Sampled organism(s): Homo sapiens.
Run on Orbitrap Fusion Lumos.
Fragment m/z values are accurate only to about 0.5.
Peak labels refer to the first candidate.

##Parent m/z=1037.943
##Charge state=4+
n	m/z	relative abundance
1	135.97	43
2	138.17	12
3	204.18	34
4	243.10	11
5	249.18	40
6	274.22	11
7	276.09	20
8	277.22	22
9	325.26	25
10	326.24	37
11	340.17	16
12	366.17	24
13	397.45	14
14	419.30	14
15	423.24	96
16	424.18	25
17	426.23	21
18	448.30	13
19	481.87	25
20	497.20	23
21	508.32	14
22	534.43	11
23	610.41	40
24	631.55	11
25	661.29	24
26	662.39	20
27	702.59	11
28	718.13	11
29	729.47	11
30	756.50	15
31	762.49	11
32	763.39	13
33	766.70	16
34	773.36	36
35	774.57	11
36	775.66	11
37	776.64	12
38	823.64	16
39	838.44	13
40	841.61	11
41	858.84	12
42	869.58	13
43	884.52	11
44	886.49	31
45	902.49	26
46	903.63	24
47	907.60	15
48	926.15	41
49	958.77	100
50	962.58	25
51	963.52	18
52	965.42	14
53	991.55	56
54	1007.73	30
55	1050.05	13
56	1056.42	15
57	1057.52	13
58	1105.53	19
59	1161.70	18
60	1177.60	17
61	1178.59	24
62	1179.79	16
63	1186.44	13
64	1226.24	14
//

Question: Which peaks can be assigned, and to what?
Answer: [(958.77, "y(26)^3+"), (135.97, "Y immonium"), (249.18, "a(2)"), (773.36, "b(7)"), (886.49, "b(8)"), (481.87, "y(9)^2+"), (661.29, "y(6)"), (1178.59, "b(10)"), (277.22, "b(2)"), (276.09, "y(2)"), (1105.53, "y(20)^2+"), (1177.60, "y(22)-H3PO4^2+ or y(32)-H2O^3+"), (1179.79, "b(10) iso1"), (1226.24, "y(23)-H3PO4^2+ or y(22)^2+"), (448.30, "y(4)")]

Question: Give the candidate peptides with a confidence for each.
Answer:
1) YLPLNTALYEPPLDPELPALDS[Phospho]DGDS[Phospho]DDGEDGRGDEK - secure

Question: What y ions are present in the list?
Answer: y2, y4, y6, y9, y20 and y26.

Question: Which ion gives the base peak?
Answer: The peak at m/z 958.77 is y(26)^3+: the last 26 residues (PLDPELPALDSDGDSDDGEDGRGDEK), charge 3+.